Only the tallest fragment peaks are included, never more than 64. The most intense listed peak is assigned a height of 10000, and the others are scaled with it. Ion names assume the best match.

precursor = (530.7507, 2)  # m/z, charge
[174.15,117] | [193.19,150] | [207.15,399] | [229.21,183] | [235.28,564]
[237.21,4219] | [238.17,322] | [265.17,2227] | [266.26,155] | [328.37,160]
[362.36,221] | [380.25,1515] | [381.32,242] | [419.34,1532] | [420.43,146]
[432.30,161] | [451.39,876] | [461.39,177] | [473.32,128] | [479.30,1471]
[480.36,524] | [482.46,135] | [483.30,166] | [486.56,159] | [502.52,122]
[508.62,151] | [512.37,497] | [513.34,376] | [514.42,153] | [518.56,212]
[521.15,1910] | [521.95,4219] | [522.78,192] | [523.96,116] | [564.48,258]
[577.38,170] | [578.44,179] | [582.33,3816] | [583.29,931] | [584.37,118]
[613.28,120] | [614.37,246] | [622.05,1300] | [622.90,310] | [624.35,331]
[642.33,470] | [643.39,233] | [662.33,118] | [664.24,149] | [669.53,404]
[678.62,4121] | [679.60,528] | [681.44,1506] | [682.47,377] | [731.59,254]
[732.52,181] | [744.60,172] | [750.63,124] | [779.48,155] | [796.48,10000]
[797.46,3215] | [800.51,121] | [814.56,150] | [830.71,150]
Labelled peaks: 237.21 a2 | 265.17 b2 | 380.25 b3 | 381.32 b3 iso1 | 419.34 y4 | 420.43 y4 iso1 | 451.39 a4 | 479.30 b4 | 521.95 p-H2O++ | 564.48 y5-H2O | 582.33 y5 | 583.29 y5 iso1 | 614.37 a5 | 624.35 b5-H2O | 642.33 b5 | 643.39 b5 iso1 | 681.44 y6 | 682.47 y6 iso1 | 796.48 y7 | 797.46 y7 iso1
Peptide call: TYDVYGNTK
Probability correct: 99%
Mods: none; Theoretical neutral mass: 1059.4873 Da; Matched intensity: 70%; Bond coverage: 4 of 8; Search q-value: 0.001; Observed mass: 1059.487 Da; Order not shown by the fragments: T1-Y2, G6-K9

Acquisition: Species in the dataset: Bathymodiolus thermophilus and Bathymodiolus azoricus. Conditions of this sample: material: gill tissue. Cleavage enzyme: trypsin. Expect fragment mass errors of up to 0.5 m/z.